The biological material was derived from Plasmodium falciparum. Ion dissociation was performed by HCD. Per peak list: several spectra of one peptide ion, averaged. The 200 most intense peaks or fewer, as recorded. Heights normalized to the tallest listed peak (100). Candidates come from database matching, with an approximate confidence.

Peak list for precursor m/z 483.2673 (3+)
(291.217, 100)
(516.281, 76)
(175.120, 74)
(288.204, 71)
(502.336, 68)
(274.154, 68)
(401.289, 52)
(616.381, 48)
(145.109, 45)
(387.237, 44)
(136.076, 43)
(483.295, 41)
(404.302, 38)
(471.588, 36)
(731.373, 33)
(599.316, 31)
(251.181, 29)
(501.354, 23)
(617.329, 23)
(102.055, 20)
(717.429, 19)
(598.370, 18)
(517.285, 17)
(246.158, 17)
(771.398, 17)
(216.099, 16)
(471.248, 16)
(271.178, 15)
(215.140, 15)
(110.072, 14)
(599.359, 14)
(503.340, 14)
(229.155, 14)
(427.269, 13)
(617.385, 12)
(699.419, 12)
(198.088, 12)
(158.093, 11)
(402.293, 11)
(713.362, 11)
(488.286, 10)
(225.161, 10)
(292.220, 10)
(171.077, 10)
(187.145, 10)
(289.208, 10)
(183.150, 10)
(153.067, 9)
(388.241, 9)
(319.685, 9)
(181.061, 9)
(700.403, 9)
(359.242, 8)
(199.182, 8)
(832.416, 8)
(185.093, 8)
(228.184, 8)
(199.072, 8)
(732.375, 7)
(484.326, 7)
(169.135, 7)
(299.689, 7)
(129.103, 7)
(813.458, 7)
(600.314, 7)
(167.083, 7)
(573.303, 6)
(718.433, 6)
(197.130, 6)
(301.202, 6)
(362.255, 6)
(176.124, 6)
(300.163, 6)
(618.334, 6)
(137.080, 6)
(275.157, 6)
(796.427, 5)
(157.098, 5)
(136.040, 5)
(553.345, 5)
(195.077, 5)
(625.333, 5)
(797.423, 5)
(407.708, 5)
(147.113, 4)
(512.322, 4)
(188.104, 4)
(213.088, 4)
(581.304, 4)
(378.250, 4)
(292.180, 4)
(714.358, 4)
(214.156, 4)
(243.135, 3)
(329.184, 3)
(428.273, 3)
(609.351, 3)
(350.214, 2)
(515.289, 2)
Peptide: [iTRAQ4plex]-EIETNTNTLIR - 99%
Modified residues: an iTRAQ 4-plex tag on the N-terminus
Calculated monoisotopic mass: 1446.7800 Da
Bonds covered: 10 of 10
Identified fragments:
175.12	y1
288.20	y2
401.29	y3
502.34	y4
616.38	y5
717.43	y6
274.15	b1
387.24	b2
516.28	b3
617.33	b4
731.37	b5
832.42	b6
158.09	y1-NH3
271.18	y2-NH3
484.33	y4-H2O
598.37	y5-H2O
599.36	y5-NH3
299.69	y5-H2O++
699.42	y6-H2O
700.40	y6-NH3
350.21	y6-H2O++
813.46	y7-H2O
599.32	b4-H2O
713.36	b5-H2O
246.16	a1
359.24	a2
488.29	a3
187.15	internal-TL-CO
188.10	internal-TN-CO
197.13	internal-TL-H2O
198.09	internal-TN-H2O
215.14	internal-TL
216.10	internal-TN
243.14	internal-IE
329.18	internal-NTL
102.06	E immonium
145.11	intact tag
176.12	y1 M+1
275.16	b1 M+1
289.21	y2 M+1
388.24	b2 M+1
402.29	y3 M+1
503.34	y4 M+1
517.29	b3 M+1
600.31	b4-H2O M+1
617.39	y5 M+1
618.33	b4 M+1
714.36	b5-H2O M+1
718.43	y6 M+1
732.38	b5 M+1